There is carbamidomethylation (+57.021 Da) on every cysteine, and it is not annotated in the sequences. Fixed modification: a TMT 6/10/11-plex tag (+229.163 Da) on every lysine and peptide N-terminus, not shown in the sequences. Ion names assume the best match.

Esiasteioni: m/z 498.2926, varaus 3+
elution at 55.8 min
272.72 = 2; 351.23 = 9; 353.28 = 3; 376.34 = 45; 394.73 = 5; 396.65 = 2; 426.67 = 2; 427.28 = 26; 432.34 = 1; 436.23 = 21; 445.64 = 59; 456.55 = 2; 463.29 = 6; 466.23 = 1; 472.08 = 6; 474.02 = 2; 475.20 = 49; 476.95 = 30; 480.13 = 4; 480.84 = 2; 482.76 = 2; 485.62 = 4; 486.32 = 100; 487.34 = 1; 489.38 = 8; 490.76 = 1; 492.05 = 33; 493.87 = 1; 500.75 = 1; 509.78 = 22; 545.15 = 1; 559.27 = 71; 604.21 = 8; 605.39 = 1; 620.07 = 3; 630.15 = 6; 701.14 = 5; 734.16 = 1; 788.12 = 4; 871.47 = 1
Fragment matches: {"b5(2+)": 351.23, "y4(2+)": 353.28, "y1": 376.34, "b6(2+)": 394.73, "b7-H2O(2+)": 436.23, "b7(2+)": 445.64, "y2": 475.20, "parent-H2O(3+)": 492.05, "b8(2+)": 509.78, "b9(2+)": 559.27, "y3": 604.21, "y3 isotope": 605.39, "b4": 630.15, "b5": 701.14, "b6": 788.12}
Peptide: ESAIASTEVK, probability 0.99
Modified residues: only the fixed ones
Error: +0.6 ppm
Share of listed intensity explained: 61%
Bonds covered: 6 of 9
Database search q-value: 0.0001
From protein: Histone deacetylase 5 (Hdac5, Q9Z2V6)
Location: 166-175
Taxon: Mus musculus

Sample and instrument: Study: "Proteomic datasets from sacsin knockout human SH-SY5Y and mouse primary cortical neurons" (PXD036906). Source species: Mus musculus. The digest was prepared with trypsin. The experiment used CID for fragmentation. The fragment scans are low resolution (about ±0.5 m/z).